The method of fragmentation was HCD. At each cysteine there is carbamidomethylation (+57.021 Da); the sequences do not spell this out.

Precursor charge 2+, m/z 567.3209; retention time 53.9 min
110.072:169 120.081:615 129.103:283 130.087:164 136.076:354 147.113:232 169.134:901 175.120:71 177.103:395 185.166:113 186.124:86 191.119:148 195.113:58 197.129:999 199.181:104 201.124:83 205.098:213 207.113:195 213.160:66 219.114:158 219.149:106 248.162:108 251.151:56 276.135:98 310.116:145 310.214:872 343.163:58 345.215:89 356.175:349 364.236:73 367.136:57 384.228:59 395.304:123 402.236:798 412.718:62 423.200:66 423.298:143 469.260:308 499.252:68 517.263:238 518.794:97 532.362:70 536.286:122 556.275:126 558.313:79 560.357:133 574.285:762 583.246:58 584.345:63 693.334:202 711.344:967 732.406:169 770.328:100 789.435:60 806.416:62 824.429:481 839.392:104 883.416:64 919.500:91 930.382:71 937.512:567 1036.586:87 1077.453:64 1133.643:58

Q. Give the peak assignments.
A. 110.072 [imm. H], 129.103 [y1-H2O], 130.087 [y1-NH3], 147.113 [y1], 169.134 [a2], 185.166 [int VL-CO], 197.129 [b2], 213.160 [int VL], 248.162 [y2], 251.151 [int IH], 310.116 [int HGN(+0.98)], 310.214 [b3], 345.215 [y3], 356.175 [y7²⁺], 364.236 [int LIH], 367.136 [int HGN(+0.98)G], 384.228 [y4-H2O], 395.304 [a4], 402.236 [y4], 412.718 [y8²⁺], 423.200 [int IHGN(+0.98)], 423.298 [b4], 469.260 [y9²⁺], 499.252 [y5-H2O], 517.263 [y5], 518.794 [y10²⁺], 532.362 [a5], 556.275 [y6-H2O], 558.313 [prec-H2O²⁺], 560.357 [b5], 574.285 [y6], 693.334 [y7-H2O], 711.344 [y7], 732.406 [b7], 789.435 [b8], 806.416 [y8-H2O], 824.429 [y8], 919.500 [y9-H2O], 937.512 [y9], 1036.586 [y10]

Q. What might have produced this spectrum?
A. PVLIHGN(+0.98)GPTK
Posterior probability: 99%
Also possible: none close

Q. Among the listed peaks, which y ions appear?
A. y1, y2, y3, y4, y5, y6, y7, y8, y9 and y10.